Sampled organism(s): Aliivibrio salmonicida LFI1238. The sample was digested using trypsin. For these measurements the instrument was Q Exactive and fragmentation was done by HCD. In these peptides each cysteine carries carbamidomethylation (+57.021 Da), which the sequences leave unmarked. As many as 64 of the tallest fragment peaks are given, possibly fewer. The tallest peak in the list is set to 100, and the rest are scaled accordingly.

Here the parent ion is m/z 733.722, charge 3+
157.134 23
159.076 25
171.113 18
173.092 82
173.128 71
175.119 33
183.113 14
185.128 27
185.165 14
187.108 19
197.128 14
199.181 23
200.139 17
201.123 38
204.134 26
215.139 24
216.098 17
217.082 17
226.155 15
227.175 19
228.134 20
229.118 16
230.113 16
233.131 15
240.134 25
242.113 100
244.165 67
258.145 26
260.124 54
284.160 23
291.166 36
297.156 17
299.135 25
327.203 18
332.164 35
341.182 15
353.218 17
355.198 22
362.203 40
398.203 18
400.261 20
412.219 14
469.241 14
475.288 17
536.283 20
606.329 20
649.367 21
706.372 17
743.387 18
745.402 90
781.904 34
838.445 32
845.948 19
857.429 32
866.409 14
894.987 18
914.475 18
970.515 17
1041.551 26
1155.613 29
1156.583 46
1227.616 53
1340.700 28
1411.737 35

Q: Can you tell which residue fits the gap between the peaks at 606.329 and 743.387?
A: Peak-to-peak difference 137.058; matches histidine (H), residue mass 137.059.

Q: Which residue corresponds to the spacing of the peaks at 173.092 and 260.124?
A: The observed gap, 87.032, agrees with the residue mass of serine (S), 87.032.

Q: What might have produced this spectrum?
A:
  TASITGASVALADAINHMIASGK: 99%

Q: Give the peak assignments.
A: b2+ = 173.092 | y2-NH3+ = 187.108 | y2+ = 204.134 | internal GAS = 216.098 | internal TGA = 230.113 | internal ASV-H2O = 240.134 | b3-H2O+ = 242.113 | internal ASV = 258.145 | b3+ = 260.124 | y3+ = 291.166 | b4-H2O+ = 355.198 | y4+ = 362.203 | y5+ = 475.288 | y6+ = 606.329 | y14++ = 706.372 | y7+ = 743.387 | y8+ = 857.429 | y9+ = 970.515 | y10+ = 1041.551 | y11+ = 1156.583 | y12+ = 1227.616 | y13+ = 1340.700 | y14+ = 1411.737

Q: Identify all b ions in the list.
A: b2 and b3.